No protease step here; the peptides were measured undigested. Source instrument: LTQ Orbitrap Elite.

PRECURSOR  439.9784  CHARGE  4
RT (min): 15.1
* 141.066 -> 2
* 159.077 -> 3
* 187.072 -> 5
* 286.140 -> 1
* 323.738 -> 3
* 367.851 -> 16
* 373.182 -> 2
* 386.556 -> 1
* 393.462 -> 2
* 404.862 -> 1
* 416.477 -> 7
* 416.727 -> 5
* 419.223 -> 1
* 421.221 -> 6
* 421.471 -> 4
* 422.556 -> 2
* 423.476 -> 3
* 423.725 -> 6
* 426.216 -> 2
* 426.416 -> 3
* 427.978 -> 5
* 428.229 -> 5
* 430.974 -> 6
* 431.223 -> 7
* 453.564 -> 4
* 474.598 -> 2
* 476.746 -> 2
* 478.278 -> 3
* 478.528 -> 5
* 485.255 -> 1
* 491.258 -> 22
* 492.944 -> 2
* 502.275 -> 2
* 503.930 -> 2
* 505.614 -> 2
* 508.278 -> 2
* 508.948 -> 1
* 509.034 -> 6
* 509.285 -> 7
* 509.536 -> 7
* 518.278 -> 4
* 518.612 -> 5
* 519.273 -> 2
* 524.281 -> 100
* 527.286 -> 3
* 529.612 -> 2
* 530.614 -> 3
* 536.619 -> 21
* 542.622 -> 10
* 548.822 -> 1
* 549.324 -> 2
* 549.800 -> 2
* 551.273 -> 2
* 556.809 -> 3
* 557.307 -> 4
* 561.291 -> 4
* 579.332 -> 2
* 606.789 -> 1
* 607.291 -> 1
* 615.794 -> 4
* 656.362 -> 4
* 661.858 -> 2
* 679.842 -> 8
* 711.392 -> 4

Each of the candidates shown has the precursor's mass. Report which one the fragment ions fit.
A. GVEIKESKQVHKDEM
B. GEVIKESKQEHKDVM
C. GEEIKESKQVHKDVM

Option B. The matched b and y ions number 9 for A, 12 for B and 4 for C.

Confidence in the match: firm
Annotated peaks: 524.281 is y13^3+, 491.258 is y12^3+, 536.619 is b14^3+, 367.851 is y9^3+, 679.842 is y11^2+, 187.072 is b2, 656.362 is b6, 615.794 is y10^2+, 453.564 is y11^3+, 159.077 is a2, 551.273 is y9^2+, 393.462 is y13^4+, 422.556 is b11^3+, 607.291 is y10-H2O^2+ iso1, 606.789 is y10-H2O^2+, 286.140 is b3